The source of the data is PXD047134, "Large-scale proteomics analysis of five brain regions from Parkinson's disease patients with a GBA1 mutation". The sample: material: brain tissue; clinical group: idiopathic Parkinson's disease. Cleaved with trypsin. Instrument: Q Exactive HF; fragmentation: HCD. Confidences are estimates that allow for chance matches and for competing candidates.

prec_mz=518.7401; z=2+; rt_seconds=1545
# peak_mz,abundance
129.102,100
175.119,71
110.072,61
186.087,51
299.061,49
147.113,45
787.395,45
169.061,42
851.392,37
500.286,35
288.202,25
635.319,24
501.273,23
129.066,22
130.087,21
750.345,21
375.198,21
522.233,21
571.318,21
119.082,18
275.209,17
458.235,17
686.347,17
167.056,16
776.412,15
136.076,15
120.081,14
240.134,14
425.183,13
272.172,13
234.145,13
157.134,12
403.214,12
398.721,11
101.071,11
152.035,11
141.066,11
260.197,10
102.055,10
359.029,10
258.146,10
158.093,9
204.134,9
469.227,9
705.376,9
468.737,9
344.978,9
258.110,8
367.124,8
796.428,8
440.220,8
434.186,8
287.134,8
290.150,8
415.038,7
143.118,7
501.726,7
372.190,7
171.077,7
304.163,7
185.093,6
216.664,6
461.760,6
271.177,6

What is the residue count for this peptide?
Peptide length = 9 residues.

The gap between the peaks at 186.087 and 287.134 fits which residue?
Subtraction gives 101.047, which matches the residue mass of threonine (T) (101.048).

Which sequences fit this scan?
#1 GQTDLM[+15.9949]AER, probability 99%

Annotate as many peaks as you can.
- imm. Q, 101.07
- imm. E, 102.06
- a2+, 158.09
- b2-NH3+, 169.06
- y1+, 175.12
- b2+, 186.09
- b3+, 287.13
- y2+, 304.16
- y3+, 375.20
- y4-CH4SO+, 458.24
- y4+, 522.23
- y5-CH4SO+, 571.32
- y5+, 635.32
- y6-CH4SO+, 686.35
- y6+, 750.35
- y7-CH4SO+, 787.40
- y7+, 851.39

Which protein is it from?
Synaptic vesicle glycoprotein 2B (SV2B, Q7L1I2), residues 76 to 84.